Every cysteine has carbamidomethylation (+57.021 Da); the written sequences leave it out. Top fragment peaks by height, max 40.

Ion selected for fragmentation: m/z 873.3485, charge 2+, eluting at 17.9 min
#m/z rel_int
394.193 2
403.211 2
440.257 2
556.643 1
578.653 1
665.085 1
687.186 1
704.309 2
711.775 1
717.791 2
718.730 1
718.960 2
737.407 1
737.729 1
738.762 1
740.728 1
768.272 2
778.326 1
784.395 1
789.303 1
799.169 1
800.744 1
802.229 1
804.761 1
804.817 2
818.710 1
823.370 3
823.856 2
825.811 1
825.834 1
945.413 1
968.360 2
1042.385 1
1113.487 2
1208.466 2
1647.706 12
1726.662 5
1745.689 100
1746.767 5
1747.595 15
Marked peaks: 440.257 y4, 704.309 y6, 778.326 b7, 804.817 y14^2, 968.360 y8, 1042.385 b9, 1208.466 b11-98, 1745.689 parent
Plausible peptides:
#1 HSPAPQCPS[+79.9663]PS[+79.9663]PPAR [0.90]
Modified residues: phosphorylation on S9 and phosphorylation on S11
Formula: C67H106N22O27P2S
Precursor error: +1.8 ppm
Bond coverage: 4 of 14
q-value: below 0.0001
Source protein: TANK-binding kinase 1-binding protein 1 (TBKBP1, A7MCY6)

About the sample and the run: This sample is of Homo sapiens origin. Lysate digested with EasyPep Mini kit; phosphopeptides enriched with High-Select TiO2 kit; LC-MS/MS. Conditions of this sample: strain: HEK293T; material: cell lysate; extract: TiO2 phosphopeptide enrichment. For digestion, trypsin was used.